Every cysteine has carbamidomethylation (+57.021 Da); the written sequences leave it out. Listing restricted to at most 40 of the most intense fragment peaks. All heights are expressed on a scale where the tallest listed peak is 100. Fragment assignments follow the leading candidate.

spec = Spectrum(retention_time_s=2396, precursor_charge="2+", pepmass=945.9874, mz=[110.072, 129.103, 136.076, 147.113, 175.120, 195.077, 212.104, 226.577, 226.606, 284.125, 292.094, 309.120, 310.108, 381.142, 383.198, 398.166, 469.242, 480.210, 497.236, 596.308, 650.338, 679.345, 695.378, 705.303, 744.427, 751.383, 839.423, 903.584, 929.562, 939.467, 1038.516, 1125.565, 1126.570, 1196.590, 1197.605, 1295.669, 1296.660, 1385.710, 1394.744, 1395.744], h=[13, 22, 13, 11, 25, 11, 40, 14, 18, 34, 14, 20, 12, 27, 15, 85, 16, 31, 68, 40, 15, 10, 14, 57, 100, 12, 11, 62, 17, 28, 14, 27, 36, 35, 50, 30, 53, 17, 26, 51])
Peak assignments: 147.113 = y1 +K | 650.338 = y6 | 751.383 = y7 +T | 939.467 = y9 +TS | 1038.516 = y10 +V | 1125.565 = y11 +S | 1196.590 = y12 +A | 1295.669 = y13 +V | 1394.744 = y14 +V | 212.104 = b2 +NP | 398.166 = b4 +DA | 497.236 = b5 +V | 596.308 = b6 +V | 695.378 = b7 +V | 129.103 = y1-H2O | 195.077 = b2-NH3 | 309.120 = b3-H2O | 310.108 = b3-NH3 | 381.142 = b4-NH3 | 480.210 = b5-NH3 | 469.242 = a5 | 284.125 = internal-PDA | 1126.570 = y11 isotope
Call: NPDAVVVASVTSTSTVESK (confidence 99%)
Molecular formula: C79H135N21O32; Calculated mass: 1889.9582 Da; Mass error: +1.1 ppm; Backbone bonds with an ion: 11 of 18; Observed mass: 1889.960 Da

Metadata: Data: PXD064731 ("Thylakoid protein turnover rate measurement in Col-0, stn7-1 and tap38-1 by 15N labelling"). Source organism: Arabidopsis thaliana. Experimental condition: strain: Col-0; genotype: wild type; treatment: 15N metabolic labelling. enzyme=trypsin. Instrument: Orbitrap Exploris 240, HCD.